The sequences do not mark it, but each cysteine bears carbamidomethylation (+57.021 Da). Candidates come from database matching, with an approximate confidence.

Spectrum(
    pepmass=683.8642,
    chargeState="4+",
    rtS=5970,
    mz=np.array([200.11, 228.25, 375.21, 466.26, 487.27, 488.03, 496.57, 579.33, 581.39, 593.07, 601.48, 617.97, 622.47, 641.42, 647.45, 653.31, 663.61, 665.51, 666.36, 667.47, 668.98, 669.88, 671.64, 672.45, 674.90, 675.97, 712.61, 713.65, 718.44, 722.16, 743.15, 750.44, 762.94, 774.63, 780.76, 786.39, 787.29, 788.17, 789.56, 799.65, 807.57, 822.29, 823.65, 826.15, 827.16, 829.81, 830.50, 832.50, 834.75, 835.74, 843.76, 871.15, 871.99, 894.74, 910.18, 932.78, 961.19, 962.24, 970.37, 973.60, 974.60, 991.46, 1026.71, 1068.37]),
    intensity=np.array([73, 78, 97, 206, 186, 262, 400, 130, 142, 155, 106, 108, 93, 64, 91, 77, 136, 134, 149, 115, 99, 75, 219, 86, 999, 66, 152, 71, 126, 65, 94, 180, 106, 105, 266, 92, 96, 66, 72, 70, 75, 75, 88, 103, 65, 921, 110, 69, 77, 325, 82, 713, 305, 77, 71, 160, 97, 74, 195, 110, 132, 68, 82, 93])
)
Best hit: NLFLNHSEN[+0.9840]ATAKDIAPTLTLYVGK isolated at M+1
Match probability: 0.35
Next best: NLFLN[+0.9840]HSENATAKDIAPTLTLYVGK isolated at M+1 (confidence 0.35); NLFLN[+0.9840]HSEN[+0.9840]ATAKDIAPTLTLYVGK (confidence 0.15)
The extra dalton could be deamidation or an isotope peak.
Peak labels (best match): 466.26 y_4, 579.33 y_5, 894.74 y_8, 991.46 y_9, 496.57 y_9^2+, 228.25 b_2, 375.21 b_3, 871.15 b_16^2+, 970.37 b_18^2+, 1026.71 b_19^2+, 843.76 b_23^3+, 973.60 y_9-H2O, 974.60 y_9-NH3, 961.19 b_18-H2O^2+, 200.11 a_2, 835.74 b_15^2+ or y_23^3+

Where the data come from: Sample origin: Homo sapiens. Experimental condition: method: Orbitrap Fusion Lumos, trypsin digest, CID. Protease: trypsin. Fragmentation type: CID. Low-resolution MS/MS; allow 0.5 m/z on fragment masses.